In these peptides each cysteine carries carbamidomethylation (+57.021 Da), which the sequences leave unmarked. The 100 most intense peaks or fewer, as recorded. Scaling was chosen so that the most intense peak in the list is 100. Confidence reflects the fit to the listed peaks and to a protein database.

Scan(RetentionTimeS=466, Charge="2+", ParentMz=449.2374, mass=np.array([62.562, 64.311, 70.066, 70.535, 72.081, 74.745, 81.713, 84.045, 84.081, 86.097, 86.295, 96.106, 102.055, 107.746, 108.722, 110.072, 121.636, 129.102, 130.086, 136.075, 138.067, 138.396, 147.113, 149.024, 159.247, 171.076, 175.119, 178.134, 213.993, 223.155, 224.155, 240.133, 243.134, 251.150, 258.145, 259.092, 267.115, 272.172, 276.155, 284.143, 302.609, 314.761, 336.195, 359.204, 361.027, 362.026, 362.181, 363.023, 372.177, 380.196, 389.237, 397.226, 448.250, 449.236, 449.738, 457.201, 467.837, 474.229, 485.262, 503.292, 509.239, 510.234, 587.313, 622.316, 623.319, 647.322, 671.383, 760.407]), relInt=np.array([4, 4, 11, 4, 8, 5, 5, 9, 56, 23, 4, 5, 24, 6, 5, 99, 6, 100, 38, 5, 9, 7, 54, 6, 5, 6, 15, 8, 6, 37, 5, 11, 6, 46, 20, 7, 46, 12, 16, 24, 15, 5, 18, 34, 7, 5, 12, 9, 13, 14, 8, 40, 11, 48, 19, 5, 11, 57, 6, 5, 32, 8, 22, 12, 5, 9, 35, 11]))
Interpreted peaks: 147.113: y1 +K | 276.155: y2 +E | 389.237: y3 +I | 647.322: y5 +EE | 760.407: y6 +L | 251.150: b2 +HL | 380.196: b3 +E | 509.239: b4 +E | 622.316: b5 +I | 129.102: y1-H2O | 130.086: y1-NH3 | 258.145: y2-H2O | 362.181: b3-H2O | 223.155: a2 | 449.236: precursor++ | 372.177: int LEE | 485.262: int LEEI | 84.045: Imm-E-H2O | 84.081: Imm-K-NH3 | 86.097: Imm-L/I | 102.055: Imm-E | 110.072: Imm-H | 449.738: precursor++ isotope | 623.319: b5 isotope
Peptide: HLEEIEK
Confidence in the match: 0.99
Next best: none
Modified residues: none
Formula: C39H64N10O14
Monoisotopic mass: 896.4603 Da
Bond coverage: 6 of 6
Protein match: Glucose-6-phosphate 1-dehydrogenase (ASPBRDRAFT_37954, A0A1L9UVB2)
Residues: 100-106
Taxon: Aspergillus brasiliensis
Neutral mass: 896.460 Da
Order taken from the database: none

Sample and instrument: The specimen is from Aspergillus brasiliensis CBS 101740. Experimental condition: strain: CBS 101740; material: conidia; treatment: untreated control; dose: 0 J/cm2. Protein cleavage by trypsin. What were the spectra measured on? Q Exactive HF.